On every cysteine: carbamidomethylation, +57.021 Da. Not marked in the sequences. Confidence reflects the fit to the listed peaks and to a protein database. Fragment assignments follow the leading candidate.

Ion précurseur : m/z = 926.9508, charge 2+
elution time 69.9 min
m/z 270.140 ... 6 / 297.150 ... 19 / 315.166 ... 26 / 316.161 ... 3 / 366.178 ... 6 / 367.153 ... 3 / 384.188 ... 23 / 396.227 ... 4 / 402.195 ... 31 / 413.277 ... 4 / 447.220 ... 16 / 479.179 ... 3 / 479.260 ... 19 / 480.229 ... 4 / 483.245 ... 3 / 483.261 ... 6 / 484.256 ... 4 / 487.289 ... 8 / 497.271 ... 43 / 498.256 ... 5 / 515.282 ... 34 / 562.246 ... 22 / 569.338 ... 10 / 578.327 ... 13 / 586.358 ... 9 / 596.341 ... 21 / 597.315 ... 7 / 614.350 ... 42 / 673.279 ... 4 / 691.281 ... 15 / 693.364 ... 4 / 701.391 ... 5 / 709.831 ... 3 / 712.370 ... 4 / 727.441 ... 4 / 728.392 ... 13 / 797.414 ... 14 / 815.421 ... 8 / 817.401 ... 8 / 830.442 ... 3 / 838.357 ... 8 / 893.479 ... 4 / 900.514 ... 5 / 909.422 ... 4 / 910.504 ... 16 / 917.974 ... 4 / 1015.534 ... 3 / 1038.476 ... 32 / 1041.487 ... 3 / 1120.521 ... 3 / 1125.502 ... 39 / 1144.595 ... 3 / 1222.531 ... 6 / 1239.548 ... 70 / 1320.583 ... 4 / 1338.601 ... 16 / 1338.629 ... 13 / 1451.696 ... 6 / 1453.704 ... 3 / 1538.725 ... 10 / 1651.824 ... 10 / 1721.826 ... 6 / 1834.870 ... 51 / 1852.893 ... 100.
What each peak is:
- y4, 447.220
- y5, 562.246
- y6, 691.281
- y7, 838.357
- y9, 1038.476
- y10, 1125.502
- y11, 1239.548
- y12, 1338.629
- y13, 1451.696
- y14, 1538.725
- y15, 1651.824
- b3, 315.166
- b4, 402.195
- b5, 515.282
- b6, 614.350
- b7, 728.392
- b8, 815.421
- b10, 1015.534
- y6-H2O, 673.279
- y11-NH3, 1222.531
- y15-H2O++, 817.401
- y16-NH3, 1721.826
- b4-H2O, 384.188
- b5-H2O, 497.271
- b5-NH3, 498.256
- b6-H2O, 596.341
- b6-NH3, 597.315
- b8-H2O, 797.414
- b9-H2O, 910.504
- b11-H2O, 1144.595
- a5, 487.289
- a6, 586.358
- p, 1852.893
- int. LSLV, 413.277
- int. SFED, 479.179
Possible identities:
#1 NSLSLVNSISFEDGNEK, 55%
#2 NSLSLVNSISFEDANDK, 40%

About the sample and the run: Sample origin: Flavobacterium johnsoniae. Sample conditions: medium: CYE medium. Protease: trypsin. Run on timsTOF Pro.